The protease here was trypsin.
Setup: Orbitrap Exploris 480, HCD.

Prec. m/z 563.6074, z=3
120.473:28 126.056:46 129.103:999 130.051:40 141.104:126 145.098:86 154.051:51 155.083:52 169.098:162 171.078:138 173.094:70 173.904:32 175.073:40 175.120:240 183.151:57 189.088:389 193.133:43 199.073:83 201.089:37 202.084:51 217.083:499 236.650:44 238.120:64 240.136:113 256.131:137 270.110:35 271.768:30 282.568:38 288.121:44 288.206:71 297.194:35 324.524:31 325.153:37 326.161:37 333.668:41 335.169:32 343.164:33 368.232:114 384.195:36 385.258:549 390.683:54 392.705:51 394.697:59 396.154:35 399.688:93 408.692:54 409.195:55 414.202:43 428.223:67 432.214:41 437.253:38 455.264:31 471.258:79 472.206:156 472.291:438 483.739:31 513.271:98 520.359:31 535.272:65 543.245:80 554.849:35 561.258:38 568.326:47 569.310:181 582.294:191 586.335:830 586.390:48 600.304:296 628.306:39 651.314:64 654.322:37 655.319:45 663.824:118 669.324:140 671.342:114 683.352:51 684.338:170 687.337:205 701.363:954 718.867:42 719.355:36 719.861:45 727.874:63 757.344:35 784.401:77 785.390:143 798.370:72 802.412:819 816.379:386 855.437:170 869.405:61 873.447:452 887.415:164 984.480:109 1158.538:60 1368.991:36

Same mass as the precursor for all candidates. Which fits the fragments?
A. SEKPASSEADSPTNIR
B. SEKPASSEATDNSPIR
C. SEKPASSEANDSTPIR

B (SEKPASSEATDNSPIR). b and y ion matches: 12 for A, 18 for B and 14 for C.

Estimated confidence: confident
Fragment annotation:
701.363	y6
586.335	y5
802.412	y7
385.258	y3
217.083	b2
873.447	y8
472.291	y4
189.088	a2
816.379	b8
600.304	b6
175.120	y1
687.337	b7
582.294	b6-H2O
569.310	y5-NH3
855.437	y8-H2O
684.338	y6-NH3
887.415	b9
169.098	internal-PA
472.206	internal-PASSE
785.390	y7-NH3
669.324	b7-H2O
256.131	internal-PAS
141.104	internal-PA-CO
663.824	y13-H2O(2+)
368.232	y3-NH3
984.480	y9-H2O
513.271	b5
399.688	b8-H2O(2+)
199.073	b2-H2O
543.245	b11-H2O(2+)
784.401	y7-H2O
798.370	b8-H2O
288.206	y2
173.094	b3(2+)
428.223	y8-H2O(2+)
238.120	internal-PAS-H2O
727.874	y14-H2O(2+)
869.405	b9-H2O
1158.538	y11-H2O
409.195	b8(2+) isotope
408.692	b8(2+)
683.352	y6-H2O
392.705	y7-H2O(2+)
202.084	internal-NS
568.326	y5-H2O
288.121	internal-SEA
236.650	y4(2+)
193.133	y3(2+)
175.073	internal-SS
201.089	internal-EA
270.110	internal-SEA-H2O
297.194	internal-KPA
343.164	internal-PASS
335.169	b7-H2O(2+)
455.264	y4-NH3